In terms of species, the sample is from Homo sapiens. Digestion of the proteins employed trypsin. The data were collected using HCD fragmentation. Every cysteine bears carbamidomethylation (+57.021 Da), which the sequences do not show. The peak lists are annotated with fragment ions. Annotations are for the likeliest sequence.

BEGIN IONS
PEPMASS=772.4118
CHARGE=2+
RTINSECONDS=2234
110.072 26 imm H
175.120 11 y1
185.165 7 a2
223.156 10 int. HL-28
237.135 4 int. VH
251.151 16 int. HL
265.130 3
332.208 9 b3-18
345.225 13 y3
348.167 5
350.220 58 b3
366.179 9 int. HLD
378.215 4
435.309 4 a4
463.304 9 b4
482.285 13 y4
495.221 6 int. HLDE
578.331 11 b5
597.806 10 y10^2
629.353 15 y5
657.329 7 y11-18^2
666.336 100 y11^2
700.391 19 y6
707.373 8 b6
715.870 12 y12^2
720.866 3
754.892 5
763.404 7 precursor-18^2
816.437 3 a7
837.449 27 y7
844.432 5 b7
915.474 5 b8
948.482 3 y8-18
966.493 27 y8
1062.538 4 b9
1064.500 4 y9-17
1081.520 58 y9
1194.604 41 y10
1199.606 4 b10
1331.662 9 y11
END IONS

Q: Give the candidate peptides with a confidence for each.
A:
1. LVHLDEHAFHGLR [very strong]

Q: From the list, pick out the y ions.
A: y1, y3, y4, y5, y6, y7, y8, y9, y10, y11 and y12.

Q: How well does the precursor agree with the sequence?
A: Computed m/z 772.4100, giving +2.3 ppm error.